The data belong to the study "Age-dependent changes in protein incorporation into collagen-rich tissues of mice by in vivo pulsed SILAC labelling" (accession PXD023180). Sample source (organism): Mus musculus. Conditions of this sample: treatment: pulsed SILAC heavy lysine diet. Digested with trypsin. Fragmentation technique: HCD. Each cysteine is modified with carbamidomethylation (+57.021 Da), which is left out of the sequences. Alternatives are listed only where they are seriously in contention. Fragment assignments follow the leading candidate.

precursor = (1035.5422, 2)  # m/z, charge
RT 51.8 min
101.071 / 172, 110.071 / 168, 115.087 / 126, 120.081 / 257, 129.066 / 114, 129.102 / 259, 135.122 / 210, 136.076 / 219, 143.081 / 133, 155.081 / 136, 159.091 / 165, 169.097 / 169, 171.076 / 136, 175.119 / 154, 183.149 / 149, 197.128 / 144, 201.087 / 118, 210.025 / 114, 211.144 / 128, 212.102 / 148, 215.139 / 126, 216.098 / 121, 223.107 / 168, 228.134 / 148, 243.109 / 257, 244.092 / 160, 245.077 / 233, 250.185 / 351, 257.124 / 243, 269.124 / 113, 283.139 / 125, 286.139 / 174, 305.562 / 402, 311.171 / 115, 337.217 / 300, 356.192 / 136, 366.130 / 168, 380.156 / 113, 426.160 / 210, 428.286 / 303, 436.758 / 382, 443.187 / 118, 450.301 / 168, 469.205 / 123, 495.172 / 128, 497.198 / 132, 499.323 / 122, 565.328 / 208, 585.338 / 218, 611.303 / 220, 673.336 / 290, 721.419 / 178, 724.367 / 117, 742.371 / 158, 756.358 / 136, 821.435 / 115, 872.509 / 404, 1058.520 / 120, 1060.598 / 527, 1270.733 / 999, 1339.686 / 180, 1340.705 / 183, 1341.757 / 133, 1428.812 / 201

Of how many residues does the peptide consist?
It contains 21 residues.

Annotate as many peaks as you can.
101.071 imm. Q, 115.087 a2, 135.122 y1-H2O, 143.081 b2, 243.109 internal-NGA, 250.185 y2, 257.124 internal-GAQ, 286.139 internal-EGV, 337.217 y3, 426.160 b5-NH3, 443.187 b5, 450.301 y4, 497.198 b6-NH3, 565.328 y5, 611.303 internal-PLEGVD, 721.419 y7, 1060.598 y10, 1270.733 y12, 1428.812 y14

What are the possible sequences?
AAENGAQSAPLPLEGVDISPK(+6)
Certainty: very high, 99%
Could also be: n/a

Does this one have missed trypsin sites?
Missed cleavages: none.

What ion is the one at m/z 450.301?
Peak at m/z 450.301, assigned y4: the last 4 residues (ISPK), charge 1+.

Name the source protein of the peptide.
Peptidyl-prolyl cis-trans isomerase FKBP4 (Fkbp4, P30416), residues 8 to 28.